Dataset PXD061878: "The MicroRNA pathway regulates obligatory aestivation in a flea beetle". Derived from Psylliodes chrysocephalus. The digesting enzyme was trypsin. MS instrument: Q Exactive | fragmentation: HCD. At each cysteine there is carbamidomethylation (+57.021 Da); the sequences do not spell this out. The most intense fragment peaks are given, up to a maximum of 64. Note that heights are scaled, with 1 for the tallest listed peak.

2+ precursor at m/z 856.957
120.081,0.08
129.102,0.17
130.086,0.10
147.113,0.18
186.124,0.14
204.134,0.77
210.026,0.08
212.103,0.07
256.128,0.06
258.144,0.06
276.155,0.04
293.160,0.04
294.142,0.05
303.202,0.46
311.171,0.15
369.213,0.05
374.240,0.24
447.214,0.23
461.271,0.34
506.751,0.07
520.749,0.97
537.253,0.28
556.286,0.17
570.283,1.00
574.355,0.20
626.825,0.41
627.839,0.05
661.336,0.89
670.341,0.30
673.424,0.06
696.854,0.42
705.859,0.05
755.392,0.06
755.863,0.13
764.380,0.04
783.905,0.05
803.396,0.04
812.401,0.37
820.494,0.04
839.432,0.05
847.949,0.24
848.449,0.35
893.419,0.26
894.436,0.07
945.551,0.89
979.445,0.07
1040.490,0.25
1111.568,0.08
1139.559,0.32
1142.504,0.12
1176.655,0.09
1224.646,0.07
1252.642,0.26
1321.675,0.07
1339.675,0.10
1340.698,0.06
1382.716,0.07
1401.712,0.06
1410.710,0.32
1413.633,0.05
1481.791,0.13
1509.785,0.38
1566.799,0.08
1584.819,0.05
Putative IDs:
  RGHADNLEFVLSAVGK [very high, 99%]
Modified residues: none | Bond coverage: 10 of 15 | Observed mass: 1711.899 Da
Assigned peaks:
| m/z | ion |
|---|---|
| 120.081 | immonium F |
| 129.102 | y1-H2O+ |
| 130.086 | y1-NH3+ |
| 147.113 | y1+ |
| 186.124 | y2-H2O+ |
| 204.134 | y2+ |
| 258.144 | internal SAV |
| 303.202 | y3+ |
| 374.240 | y4+ |
| 447.214 | b8++ |
| 461.271 | y5+ |
| 520.749 | b9++ |
| 537.253 | b5+ |
| 570.283 | b10++ |
| 574.355 | y6+ |
| 626.825 | b11++ |
| 661.336 | b12-H2O++ |
| 670.341 | b12++ |
| 673.424 | y7+ |
| 696.854 | b13-H2O++ |
| 705.859 | b13++ |
| 755.392 | b14++ |
| 764.380 | b7+ |
| 783.905 | b15++ |
| 820.494 | y8+ |
| 847.949 | precursor-H2O++ |
| 848.449 | precursor-NH3++ |
| 893.419 | b8+ |
| 1040.490 | b9+ |
| 1111.568 | a10+ |
| 1139.559 | b10+ |
| 1176.655 | y11+ |
| 1224.646 | a11+ |
| 1252.642 | b11+ |
| 1321.675 | b12-H2O+ |
| 1339.675 | b12+ |
| 1382.716 | a13+ |
| 1410.710 | b13+ |
| 1481.791 | a14+ |
| 1509.785 | b14+ |
| 1566.799 | b15+ |